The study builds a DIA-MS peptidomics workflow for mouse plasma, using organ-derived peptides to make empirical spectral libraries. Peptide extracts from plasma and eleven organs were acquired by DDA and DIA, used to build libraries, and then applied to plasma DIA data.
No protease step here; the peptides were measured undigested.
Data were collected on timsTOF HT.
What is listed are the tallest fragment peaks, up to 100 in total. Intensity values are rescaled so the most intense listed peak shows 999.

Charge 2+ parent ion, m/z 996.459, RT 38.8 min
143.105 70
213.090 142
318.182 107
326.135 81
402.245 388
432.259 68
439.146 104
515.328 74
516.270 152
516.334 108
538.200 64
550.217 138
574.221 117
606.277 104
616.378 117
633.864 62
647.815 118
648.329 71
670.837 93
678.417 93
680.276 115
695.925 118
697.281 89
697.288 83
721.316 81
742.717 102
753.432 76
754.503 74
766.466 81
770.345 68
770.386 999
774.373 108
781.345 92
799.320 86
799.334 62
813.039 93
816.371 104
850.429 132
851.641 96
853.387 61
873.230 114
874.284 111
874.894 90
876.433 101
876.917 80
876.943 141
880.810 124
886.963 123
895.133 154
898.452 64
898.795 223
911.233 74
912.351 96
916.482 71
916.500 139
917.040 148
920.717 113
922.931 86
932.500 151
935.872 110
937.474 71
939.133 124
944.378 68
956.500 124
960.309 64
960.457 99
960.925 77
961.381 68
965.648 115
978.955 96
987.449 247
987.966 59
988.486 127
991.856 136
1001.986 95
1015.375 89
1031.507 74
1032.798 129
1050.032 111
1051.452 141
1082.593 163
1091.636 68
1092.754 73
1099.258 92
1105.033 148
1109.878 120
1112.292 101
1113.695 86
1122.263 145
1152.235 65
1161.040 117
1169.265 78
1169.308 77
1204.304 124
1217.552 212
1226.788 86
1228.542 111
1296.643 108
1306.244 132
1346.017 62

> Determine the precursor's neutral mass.
The m/z less the proton mass (1.00728), all multiplied by 2, is 1990.903 Da.

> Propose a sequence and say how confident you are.
(pyro)-QEPDPFTYDYHTLRIGG (confidence 0.99)

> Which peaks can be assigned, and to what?
213.090 -> a2, 402.245 -> y4, 515.328 -> y5, 516.270 -> y9^2+, 550.217 -> b5, 616.378 -> y6, 648.329 -> y11^2+, 697.281 -> b6, 721.316 -> int PDPFTY, 753.432 -> y7, 770.386 -> y13^2+, 876.433 -> y15^2+, 916.500 -> y8, 944.378 -> b8-NH3, 961.381 -> b8, 987.449 -> parent-H2O^2+, 987.966 -> parent-NH3^2+, 1031.507 -> y9

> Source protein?
Phospholemman (Fxyd1, Q9Z239), residues 24 to 40.